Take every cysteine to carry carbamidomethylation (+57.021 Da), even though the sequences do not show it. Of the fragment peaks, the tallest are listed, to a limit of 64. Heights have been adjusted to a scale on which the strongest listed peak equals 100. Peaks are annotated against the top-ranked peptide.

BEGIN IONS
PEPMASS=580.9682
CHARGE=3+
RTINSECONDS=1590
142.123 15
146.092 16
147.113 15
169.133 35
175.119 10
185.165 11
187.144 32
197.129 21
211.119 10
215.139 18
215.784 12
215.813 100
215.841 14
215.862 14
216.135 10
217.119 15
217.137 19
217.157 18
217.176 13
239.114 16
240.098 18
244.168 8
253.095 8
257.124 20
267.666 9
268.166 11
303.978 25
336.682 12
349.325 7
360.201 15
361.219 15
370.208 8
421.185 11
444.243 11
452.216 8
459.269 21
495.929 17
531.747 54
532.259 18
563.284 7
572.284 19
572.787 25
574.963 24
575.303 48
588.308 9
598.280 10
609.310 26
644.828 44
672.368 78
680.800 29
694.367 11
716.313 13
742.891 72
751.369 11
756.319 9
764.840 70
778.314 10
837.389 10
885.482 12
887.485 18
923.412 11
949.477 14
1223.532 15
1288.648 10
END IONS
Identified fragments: {"y6": 672.368, "y15²⁺": 742.891, "prec-H2O³⁺ isotope": 575.303, "y13²⁺": 644.828, "y12²⁺": 609.310, "y11-NH3²⁺ isotope": 572.787, "prec-H2O³⁺": 574.963, "b2": 257.124, "y11-NH3²⁺": 572.284, "b2-NH3": 240.098, "b2-H2O": 239.114, "y3": 361.219, "y14²⁺": 694.367, "int PVA": 268.166, "y1": 175.119, "y13": 1288.648}
ID: QQPVAGSADSKPVDVSR, very strong
Modifications: none; Precursor mass error: +1.5 ppm; Bond coverage: 7 of 16; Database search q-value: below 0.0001; From protein: Aminoacyl tRNA synthetase complex interacting multifunctional protein 1 (AIMP1, Q3ZBX5); Protein positions: 148-164; Measured neutral mass: 1739.883 Da
Looks chimeric with: ITPAHDQNDYEVGQR [z=3] - b2 215.139, y3 360.201, y4 459.269, y5 588.308, y6 751.369, y10 1223.532

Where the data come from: The analysed material came from Bos taurus. Protease for the digest: trypsin. Recorded with HCD fragmentation (instrument: Q Exactive HF).